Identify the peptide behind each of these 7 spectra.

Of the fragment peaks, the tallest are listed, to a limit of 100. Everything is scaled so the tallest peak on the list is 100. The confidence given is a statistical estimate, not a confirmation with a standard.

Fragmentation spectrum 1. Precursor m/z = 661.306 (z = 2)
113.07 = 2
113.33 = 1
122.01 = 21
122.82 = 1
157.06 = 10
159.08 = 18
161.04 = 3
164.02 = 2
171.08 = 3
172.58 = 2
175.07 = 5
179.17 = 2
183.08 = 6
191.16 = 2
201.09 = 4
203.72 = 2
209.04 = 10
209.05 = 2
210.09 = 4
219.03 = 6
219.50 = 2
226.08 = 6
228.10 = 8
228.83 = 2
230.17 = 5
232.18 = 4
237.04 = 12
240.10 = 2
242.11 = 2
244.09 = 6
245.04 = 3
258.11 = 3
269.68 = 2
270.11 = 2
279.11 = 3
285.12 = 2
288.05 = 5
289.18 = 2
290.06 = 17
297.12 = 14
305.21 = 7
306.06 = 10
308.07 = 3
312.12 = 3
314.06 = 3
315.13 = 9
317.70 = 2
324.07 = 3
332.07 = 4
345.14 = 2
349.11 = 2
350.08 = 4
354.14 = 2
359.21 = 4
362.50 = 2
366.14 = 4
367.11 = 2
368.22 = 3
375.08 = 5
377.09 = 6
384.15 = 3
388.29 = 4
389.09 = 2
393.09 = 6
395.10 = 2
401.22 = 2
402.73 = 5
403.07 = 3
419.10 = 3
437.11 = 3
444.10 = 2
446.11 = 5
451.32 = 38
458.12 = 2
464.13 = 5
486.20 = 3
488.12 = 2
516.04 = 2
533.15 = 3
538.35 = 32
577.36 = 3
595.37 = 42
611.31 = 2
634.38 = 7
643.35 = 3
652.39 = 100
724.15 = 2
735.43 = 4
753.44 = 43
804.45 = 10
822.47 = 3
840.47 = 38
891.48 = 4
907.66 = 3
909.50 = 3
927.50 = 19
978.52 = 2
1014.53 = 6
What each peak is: 451.32: y1 +K[+304.2071]; 538.35: y2 +S; 595.37: y3 +G; 652.39: y4 +G; 753.44: y5 +T; 840.47: y6 +S; 927.50: y7 +S; 1014.53: y8 +S; 159.08: b2 +AS; 308.07: b3 +C[+45.9877]; 395.10: b4 +S; 577.36: y3-H2O; 634.38: y4-H2O; 735.43: y5-H2O; 368.22: y5-H2O²⁺; 822.47: y6-H2O; 909.50: y7-H2O; 290.06: b3-H2O; 377.09: b4-H2O; 464.13: b5-H2O; 367.11: a4; 157.06: internal SS-H2O; 175.07: internal SS; 209.04: internal SC[+45.9877]-CO; 219.03: internal SC[+45.9877]-H2O; 237.04: internal SC[+45.9877]; 306.06: internal SC[+45.9877]S-H2O; 324.07: internal SC[+45.9877]S; 305.21: tag ion
Best match: ASC[+45.9877]SSSTGGSK[+304.2071] (highly likely)
Protein match: Glycogen [starch] synthase, muscle (Gys1, Q9Z1E4)
Residues: 697-707

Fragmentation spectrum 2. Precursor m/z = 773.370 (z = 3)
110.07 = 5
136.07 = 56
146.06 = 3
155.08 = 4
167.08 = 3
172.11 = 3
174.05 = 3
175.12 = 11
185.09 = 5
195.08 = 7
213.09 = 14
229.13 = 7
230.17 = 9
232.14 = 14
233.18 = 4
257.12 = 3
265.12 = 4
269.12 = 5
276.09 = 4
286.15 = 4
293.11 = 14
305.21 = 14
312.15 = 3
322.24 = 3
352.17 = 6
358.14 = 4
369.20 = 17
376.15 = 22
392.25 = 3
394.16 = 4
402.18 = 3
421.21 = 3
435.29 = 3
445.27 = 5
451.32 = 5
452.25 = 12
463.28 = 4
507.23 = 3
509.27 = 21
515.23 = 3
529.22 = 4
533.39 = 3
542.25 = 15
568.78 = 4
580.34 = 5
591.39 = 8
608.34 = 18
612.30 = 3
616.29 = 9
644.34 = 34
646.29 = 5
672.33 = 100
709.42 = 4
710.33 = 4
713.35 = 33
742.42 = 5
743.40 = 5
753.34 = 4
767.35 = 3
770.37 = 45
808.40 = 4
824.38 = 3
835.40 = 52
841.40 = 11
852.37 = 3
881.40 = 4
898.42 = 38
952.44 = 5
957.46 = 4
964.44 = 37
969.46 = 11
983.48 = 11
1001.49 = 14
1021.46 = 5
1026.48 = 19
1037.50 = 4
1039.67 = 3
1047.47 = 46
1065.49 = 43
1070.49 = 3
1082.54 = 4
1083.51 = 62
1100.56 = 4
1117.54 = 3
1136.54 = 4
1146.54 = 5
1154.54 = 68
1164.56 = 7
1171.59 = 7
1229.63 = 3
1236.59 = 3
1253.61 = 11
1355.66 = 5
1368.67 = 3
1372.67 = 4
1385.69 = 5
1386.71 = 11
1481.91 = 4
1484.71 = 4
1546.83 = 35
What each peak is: 175.12: y1 +R; 232.14: y2 +G; 369.20: y3 +H; 616.29: y5 +GW(kyn); 713.35: y6 +P; 770.37: y7 +G; 841.40: y8 +A; 421.21: y8²⁺; 898.42: y9 +G; 969.46: y10 +A; 1026.48: y11 +G; 1083.51: y12 +G; 1154.54: y13 +A; 1253.61: y14 +V; 452.25: b1 +(tmtpro)-M(ox); 509.27: b2 +G; 672.33: b3 +Y; 835.40: b4 +Y; 964.44: b5 +E; 1065.49: b6 +T; 1164.56: b7 +V; 352.17: y3-NH3; 753.34: y7-NH3; 824.38: y8-NH3; 881.40: y9-NH3; 952.44: y10-NH3; 1236.59: y14-NH3; 445.27: b2-CH4SO; 608.34: b3-CH4SO; 1001.49: b6-CH4SO; 1047.47: b6-H2O; 1146.54: b7-H2O; 1171.59: b8-CH4SO; 644.34: a3; 1037.50: a6; 155.08: internal GP; 257.12: internal AGGA; 265.12: internal YE-CO; 293.11: internal YE; 376.15: internal YET-H2O; 394.16: internal YET; 402.18: internal GPGW(kyn); 110.07: Imm-H; 136.07: Imm-Y; 305.21: tag ion
Best match: (tmtpro)-M(ox)GYYETVAGGAGAGPGW(kyn)HGR (highly likely)
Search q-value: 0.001
Protein match: 5-oxoprolinase (Oplah, Q8K010)
Residues: 1114-1133
Order not fixed by the main ion series: G16-W17

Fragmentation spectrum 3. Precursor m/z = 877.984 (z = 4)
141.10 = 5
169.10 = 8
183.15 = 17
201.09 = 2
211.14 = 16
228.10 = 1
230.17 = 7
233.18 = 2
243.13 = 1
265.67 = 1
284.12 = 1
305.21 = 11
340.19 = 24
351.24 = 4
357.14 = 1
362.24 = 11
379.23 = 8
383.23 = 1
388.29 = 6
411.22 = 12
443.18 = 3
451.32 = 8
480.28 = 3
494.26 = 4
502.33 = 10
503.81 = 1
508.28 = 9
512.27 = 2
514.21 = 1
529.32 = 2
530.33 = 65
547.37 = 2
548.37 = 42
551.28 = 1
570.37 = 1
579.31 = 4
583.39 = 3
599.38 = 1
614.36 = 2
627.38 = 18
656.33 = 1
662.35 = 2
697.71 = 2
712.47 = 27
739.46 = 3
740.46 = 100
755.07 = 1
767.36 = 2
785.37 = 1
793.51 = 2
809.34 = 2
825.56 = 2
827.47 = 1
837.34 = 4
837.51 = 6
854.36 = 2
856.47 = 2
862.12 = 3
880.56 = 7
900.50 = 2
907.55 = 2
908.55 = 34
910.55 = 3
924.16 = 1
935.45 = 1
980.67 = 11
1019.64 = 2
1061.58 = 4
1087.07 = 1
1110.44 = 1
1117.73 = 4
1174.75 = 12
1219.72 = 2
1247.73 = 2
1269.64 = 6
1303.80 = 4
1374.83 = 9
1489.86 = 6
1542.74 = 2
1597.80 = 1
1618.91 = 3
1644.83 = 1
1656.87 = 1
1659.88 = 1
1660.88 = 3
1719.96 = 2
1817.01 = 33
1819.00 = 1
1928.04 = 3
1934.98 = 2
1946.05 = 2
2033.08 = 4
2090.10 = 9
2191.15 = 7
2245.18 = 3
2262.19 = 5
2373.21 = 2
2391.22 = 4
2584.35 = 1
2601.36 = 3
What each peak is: 451.32: y1 +K(tmtpro); 548.37: y2 +P; 980.67: y3 +K(tmtpro); 1117.73: y4 +H; 1174.75: y5 +G; 1303.80: y6 +E; 1374.83: y7 +A; 1489.86: y8 +D; 1618.91: y9 +E; 1719.96: y10 +T; 1817.01: y11 +P; 1946.05: y12 +E; 2033.08: y13 +S; 2090.10: y14 +G; 2191.15: y15 +T; 2262.19: y16 +A; 2391.22: y17 +E; 2601.36: y19 +PL; 362.24: b1 +(tmtpro)-G; 530.33: b3 +PA; 627.38: b4 +P; 740.46: b5 +I; 837.51: b6 +P; 908.55: b7 +A; 1247.73: b10 +PLE; 1928.04: y12-H2O; 1087.07: y15-H2O²⁺; 2373.21: y17-H2O; 2584.35: y19-NH3; 502.33: a3; 599.38: a4; 712.47: a5; 880.56: a7; 141.10: internal PA-CO; 169.10: internal PA; 183.15: internal PI-CO; 201.09: internal EA; 211.14: internal PI; 243.13: internal LE; 340.19: internal PLE; 379.23: internal PAPI; 411.22: internal APLE; 443.18: internal PTED; 508.28: internal PAPLE; 512.27: internal PLEAT; 514.21: internal PTEDA; 570.37: internal HK(tmtpro); 579.31: internal PAPLEA; 305.21: tag ion
Best match: (tmtpro)-GPAPIPAPLEATGSEPTEDAEGHK(tmtpro)PK(tmtpro) (almost certain)
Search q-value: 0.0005
Protein match: Na(+)/H(+) exchange regulatory cofactor NHE-RF3 (Pdzk1, Q9JIL4)
Residues: 352-377
Specificity: one end was not made by the enzyme
Order not fixed by the main ion series: P2-A3, P8-L9

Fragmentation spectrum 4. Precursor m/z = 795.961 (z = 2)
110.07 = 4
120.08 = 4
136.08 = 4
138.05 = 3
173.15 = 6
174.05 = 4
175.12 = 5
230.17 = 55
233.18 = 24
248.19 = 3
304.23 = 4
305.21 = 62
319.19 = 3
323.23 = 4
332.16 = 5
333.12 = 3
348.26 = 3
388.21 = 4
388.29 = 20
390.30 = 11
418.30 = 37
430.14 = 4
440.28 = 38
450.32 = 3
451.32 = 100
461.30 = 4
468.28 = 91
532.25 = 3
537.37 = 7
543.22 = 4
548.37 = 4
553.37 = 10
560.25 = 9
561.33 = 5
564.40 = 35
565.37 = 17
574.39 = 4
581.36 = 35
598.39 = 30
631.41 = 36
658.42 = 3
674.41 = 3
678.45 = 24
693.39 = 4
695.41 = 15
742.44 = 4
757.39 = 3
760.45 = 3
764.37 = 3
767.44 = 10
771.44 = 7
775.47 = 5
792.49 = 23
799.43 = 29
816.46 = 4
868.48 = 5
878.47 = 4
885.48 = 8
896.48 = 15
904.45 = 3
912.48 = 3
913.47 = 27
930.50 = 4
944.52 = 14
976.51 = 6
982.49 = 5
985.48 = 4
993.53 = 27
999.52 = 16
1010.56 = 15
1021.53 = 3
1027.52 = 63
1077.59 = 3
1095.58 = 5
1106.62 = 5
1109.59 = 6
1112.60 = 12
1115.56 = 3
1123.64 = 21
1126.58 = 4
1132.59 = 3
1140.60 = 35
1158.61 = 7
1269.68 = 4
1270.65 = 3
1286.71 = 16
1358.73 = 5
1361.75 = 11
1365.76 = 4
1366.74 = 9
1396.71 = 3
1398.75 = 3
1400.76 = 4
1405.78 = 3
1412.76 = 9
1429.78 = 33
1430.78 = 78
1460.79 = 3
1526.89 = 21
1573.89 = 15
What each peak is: 451.32: y1 +K(tmtpro); 564.40: y2 +I; 678.45: y3 +N; 792.49: y4 +N; 1010.56: y5 +W(diox); 1123.64: y6 +L; 468.28: b1 +(tmtpro)-Y; 581.36: b2 +L; 799.43: b3 +W(diox); 913.47: b4 +N; 1027.52: b5 +N; 1140.60: b6 +I; 775.47: y4-NH3; 993.53: y5-NH3; 1106.62: y6-NH3; 440.28: a1; 553.37: a2; 771.44: a3; 885.48: a4; 999.52: a5; 1112.60: a6; 332.16: internal LW(diox); 333.12: internal W(diox)N; 560.25: internal LW(diox)NN; 136.08: Imm-Y; 305.21: tag ion
Best match: (tmtpro)-YLW(diox)NNIK(tmtpro) (highly likely)
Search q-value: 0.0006
Order not fixed by the main ion series: none

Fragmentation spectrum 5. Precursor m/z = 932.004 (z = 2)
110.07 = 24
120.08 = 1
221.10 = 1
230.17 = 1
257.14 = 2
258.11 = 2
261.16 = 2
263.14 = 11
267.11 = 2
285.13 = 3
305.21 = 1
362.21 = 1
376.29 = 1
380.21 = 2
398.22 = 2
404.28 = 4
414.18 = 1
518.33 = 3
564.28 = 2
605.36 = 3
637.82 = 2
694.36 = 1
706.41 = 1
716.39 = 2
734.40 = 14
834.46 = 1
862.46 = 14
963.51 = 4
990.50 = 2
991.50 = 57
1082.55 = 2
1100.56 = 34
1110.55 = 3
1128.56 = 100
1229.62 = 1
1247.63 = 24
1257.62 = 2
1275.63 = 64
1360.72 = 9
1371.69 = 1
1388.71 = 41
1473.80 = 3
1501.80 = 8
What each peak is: 263.14: y2 +PF; 362.21: y3 +V; 404.28: b1 +(tmtpro)-V; 518.33: b2 +N; 605.36: b3 +S; 734.40: b4 +E; 862.46: b5 +Q; 991.50: b6 +E; 1128.56: b7 +H; 1275.63: b8 +F; 1388.71: b9 +L; 1501.80: b10 +I; 716.39: b4-H2O; 1110.55: b7-H2O; 1257.62: b8-H2O; 1371.69: b9-NH3; 376.29: a1; 706.41: a4; 834.46: a5; 963.51: a6; 1100.56: a7; 1247.63: a8; 1360.72: a9; 1473.80: a10; 257.14: internal HF-CO; 258.11: internal EQ; 261.16: internal FL; 267.11: internal EH; 285.13: internal HF; 398.22: internal HFL; 414.18: internal EHF; 110.07: Imm-H; 120.08: Imm-F; 305.21: tag ion
Best match: (tmtpro)-VNSEQEHFLIVPF (almost certain)
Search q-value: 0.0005
Protein match: Alpha-adducin (Add1, Q9QYC0)
Residues: 173-185
Specificity: one end was not made by the enzyme
Order not fixed by the main ion series: P12-F13

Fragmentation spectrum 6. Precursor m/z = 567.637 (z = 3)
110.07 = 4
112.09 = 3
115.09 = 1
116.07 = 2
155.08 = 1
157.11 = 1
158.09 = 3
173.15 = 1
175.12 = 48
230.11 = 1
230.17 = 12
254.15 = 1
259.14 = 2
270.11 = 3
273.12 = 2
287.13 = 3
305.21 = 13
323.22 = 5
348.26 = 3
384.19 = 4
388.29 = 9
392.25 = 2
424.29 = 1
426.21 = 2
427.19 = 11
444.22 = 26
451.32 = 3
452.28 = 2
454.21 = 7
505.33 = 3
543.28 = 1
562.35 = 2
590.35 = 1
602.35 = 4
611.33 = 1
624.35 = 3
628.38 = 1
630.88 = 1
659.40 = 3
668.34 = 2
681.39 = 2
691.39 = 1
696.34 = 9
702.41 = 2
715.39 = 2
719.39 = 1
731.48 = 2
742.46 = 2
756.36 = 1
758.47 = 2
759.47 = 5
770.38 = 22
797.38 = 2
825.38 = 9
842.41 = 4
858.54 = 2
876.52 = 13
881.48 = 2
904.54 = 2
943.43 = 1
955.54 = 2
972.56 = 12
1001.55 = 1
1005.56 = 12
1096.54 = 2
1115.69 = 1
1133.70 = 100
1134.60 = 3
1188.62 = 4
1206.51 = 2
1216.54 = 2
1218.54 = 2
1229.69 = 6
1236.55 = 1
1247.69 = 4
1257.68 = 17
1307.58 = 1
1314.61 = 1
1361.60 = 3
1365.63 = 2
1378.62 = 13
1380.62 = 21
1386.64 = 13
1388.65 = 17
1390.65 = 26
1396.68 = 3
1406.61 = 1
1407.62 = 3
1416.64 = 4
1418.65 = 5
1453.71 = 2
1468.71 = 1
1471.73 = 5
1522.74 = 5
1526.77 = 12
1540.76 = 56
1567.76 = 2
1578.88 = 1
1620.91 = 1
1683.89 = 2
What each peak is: 175.12: y1 +R; 444.22: y4 +PGD; 876.52: y5 +K[+304.2071]; 1005.56: y6 +E; 1134.60: y7 +E; 1247.69: y8 +L; 624.35: y8²⁺; 454.21: b1 +[+304.2071]-C[+45.9877]; 696.34: b3 +LE; 825.38: b4 +E; 1257.68: b5 +K[+304.2071]; 1526.77: b8 +PGD; 157.11: y1-H2O; 158.09: y1-NH3; 273.12: y2-NH3; 427.19: y4-NH3; 1229.69: y8-H2O; 426.21: a1; 668.34: a3; 797.38: a4; 270.11: internal PGD; 659.40: internal EK[+304.2071]P; 691.39: internal EEK[+304.2071]; 702.41: internal K[+304.2071]PGD; 112.09: Imm-R-NH3; 305.21: tag ion
Best match: [+304.2071]-C[+45.9877]LEEK[+304.2071]PGDR (highly likely)

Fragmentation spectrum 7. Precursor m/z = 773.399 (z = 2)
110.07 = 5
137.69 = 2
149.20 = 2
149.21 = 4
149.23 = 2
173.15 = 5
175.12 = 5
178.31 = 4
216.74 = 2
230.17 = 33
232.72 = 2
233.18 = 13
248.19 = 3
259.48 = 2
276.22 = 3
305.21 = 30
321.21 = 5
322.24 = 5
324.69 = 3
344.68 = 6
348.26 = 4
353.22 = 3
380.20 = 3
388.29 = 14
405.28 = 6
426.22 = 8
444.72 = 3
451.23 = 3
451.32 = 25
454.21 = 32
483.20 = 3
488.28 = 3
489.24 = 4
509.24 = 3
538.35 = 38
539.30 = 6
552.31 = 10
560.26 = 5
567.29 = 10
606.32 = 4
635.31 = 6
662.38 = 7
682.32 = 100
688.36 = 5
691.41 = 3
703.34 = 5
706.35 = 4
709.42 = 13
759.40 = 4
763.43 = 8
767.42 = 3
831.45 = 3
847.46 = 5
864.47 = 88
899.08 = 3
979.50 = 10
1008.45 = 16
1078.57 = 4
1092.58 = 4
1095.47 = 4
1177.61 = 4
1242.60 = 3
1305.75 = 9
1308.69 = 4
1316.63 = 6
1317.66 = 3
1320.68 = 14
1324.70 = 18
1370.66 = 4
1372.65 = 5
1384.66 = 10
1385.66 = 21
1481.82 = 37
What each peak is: 451.32: y1 +K[+304.2071]; 538.35: y2 +S; 767.42: y4 +ND; 864.47: y5 +P; 979.50: y6 +D; 1092.58: y7 +I; 454.21: b1 +[+304.2071]-C[+45.9877]; 567.29: b2 +I; 682.32: b3 +D; 1008.45: b6 +PND; 1095.47: b7 +S; 426.22: a1; 539.30: a2; 305.21: tag ion
Best match: [+304.2071]-C[+45.9877]IDPNDSK[+304.2071] (highly likely)
Protein match: Prostaglandin E synthase 3 (Ptges3, Q9R0Q7)
Residues: 58-65

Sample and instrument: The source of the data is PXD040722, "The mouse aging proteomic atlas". organism=Mus musculus. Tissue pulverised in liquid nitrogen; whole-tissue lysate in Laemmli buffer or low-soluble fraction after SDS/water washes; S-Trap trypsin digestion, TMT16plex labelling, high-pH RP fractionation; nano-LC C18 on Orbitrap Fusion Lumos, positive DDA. Cleaved with trypsin. The mass spectrometer used for acquisition was Orbitrap Fusion Lumos.